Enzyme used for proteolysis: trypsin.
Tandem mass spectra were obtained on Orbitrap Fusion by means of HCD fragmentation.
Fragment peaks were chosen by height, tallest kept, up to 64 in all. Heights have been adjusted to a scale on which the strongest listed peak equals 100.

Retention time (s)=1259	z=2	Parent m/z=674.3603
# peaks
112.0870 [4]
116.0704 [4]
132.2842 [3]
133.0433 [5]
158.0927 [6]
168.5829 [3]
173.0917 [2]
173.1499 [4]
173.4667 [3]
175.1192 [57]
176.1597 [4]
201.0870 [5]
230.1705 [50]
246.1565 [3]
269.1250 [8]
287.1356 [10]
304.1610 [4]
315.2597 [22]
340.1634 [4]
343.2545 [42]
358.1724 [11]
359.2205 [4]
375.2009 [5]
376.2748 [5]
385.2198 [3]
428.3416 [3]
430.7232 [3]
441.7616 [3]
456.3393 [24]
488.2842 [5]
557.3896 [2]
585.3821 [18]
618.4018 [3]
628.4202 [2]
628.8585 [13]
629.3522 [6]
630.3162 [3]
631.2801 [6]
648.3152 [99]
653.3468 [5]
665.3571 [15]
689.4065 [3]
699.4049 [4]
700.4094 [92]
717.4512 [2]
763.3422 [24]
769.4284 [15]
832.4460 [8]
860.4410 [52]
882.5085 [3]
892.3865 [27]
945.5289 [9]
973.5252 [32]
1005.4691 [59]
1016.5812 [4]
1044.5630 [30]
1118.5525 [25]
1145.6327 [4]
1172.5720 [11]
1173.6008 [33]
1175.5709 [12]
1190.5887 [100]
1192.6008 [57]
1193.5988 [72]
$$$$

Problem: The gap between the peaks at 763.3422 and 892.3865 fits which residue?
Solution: The gap equals 129.0443 and corresponds to glutamate (E), which has a residue mass of 129.0426.

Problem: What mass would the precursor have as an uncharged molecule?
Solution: 1346.706 Da, obtained as 2 × (m/z − 1.00728).

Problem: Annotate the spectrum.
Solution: 112.09 is Imm-R-NH3; 133.04 is Imm-C(cam); 158.09 is y(1)-NH3; 173.09 is int AE-CO; 175.12 is y(1); 201.09 is int AE; 230.17 is whole tag; 287.14 is y(2)-NH3; 304.16 is y(2); 315.26 is a(1); 343.25 is b(1); 358.17 is y(3)-NH3; 375.20 is y(3); 428.34 is a(2); 456.34 is b(2); 488.28 is y(4); 557.39 is a(3); 585.38 is b(3); 648.32 is y(5); 665.36 is prec-H2O²⁺; 700.41 is b(4); 763.34 is y(6); 832.45 is a(5); 860.44 is b(5); 892.39 is y(7); 945.53 is a(6); 973.53 is b(6); 1005.47 is y(8); 1044.56 is b(7); 1173.60 is b(8)

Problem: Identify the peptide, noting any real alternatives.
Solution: [+229.1629]-LIEDC[+57.0215]LAER
Chance of being right: 99%